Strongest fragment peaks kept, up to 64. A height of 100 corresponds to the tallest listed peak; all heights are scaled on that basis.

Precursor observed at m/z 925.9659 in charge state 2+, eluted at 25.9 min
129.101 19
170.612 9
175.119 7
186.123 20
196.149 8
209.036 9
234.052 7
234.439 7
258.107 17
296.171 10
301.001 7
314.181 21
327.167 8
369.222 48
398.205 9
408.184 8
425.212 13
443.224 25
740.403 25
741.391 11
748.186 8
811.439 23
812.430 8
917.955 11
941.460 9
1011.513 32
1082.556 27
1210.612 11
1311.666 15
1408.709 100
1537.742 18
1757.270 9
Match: GKQEPTQAAEAGSVQPPR
Certainty: 0.99
PTMs: none
Mass error: -5.9 ppm
Source protein: Putative NHL repeat protein (NITMOv2_1342, A0A0K2G9Z7)
Location: 447-464
Organism: Nitrospira moscoviensis
Labelled peaks:
129.101 19 ?
170.612 9 ?
175.119 7 y1
186.123 20 b2
196.149 8 ?
209.036 9 ?
234.052 7 ?
234.439 7 ?
258.107 17 internal-QE
296.171 10 b3-H2O
301.001 7 ?
314.181 21 b3
327.167 8 internal-PTQ
369.222 48 y3
398.205 9 ?
408.184 8 ?
425.212 13 b4-H2O
443.224 25 b4
740.403 25 y7
741.391 11 ?
748.186 8 ?
811.439 23 y8
812.430 8 ?
917.955 11 ?
941.460 9 ?
1011.513 32 y10
1082.556 27 y11
1210.612 11 y12
1311.666 15 y13
1408.709 100 y14
1537.742 18 y15
1757.270 9 ?

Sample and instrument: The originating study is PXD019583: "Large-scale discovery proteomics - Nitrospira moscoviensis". Species of origin: Nitrospira moscoviensis. Sample details: run type: fraction series; strain: M-1; genome: NZ_CP011801.1; material: cells; medium: NOB mineral salts medium with nitrite; setting: membrane bioreactor, steady state; extract: soluble protein fraction, high pH reversed-phase fractionated; fraction: high pH fraction 2. Proteins were digested with trypsin. The instrument used was Q Exactive.